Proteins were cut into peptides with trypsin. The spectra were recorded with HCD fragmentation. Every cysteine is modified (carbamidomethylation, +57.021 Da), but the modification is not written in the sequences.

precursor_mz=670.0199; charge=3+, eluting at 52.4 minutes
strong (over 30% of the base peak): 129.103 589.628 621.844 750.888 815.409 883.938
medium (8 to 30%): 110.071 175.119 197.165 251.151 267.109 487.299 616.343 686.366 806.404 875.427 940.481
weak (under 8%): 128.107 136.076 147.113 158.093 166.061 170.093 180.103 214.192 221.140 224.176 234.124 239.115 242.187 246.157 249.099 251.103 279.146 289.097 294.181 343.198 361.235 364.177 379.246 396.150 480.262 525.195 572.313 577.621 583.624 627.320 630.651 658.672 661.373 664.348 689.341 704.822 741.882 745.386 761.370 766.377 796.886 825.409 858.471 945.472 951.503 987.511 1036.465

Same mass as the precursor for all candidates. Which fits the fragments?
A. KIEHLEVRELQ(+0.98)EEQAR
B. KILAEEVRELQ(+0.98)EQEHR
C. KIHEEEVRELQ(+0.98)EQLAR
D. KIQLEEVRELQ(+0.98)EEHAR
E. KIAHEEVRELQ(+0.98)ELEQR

Which one? C, KIHEEEVRELQ(+0.98)EQLAR.

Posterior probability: 99%
Peak identities: 110.071 is Imm-H, 158.093 is y1-NH3, 175.119 is y1, 214.192 is a2, 224.176 is b2-H2O, 239.115 is internal HE-CO, 242.187 is b2, 246.157 is y2, 249.099 is internal HE-H2O, 251.151 is internal IH, 267.109 is internal HE, 361.235 is b3-H2O, 379.246 is b3, 396.150 is internal HEE, 487.299 is y4, 525.195 is internal HEEE, 572.313 is y9++, 589.628 is y14+++, 616.343 is y5, 621.844 is y10++, 627.320 is y15+++, 664.348 is precursor-NH3+++, 686.366 is y11++, 741.882 is y12-H2O++, 745.386 is y6, 750.888 is y12++, 766.377 is b6, 806.404 is y13-H2O++, 815.409 is y13++, 825.409 is b13++, 858.471 is y7, 875.427 is y14-NH3++, 883.938 is y14++, 940.481 is y15++, 987.511 is y8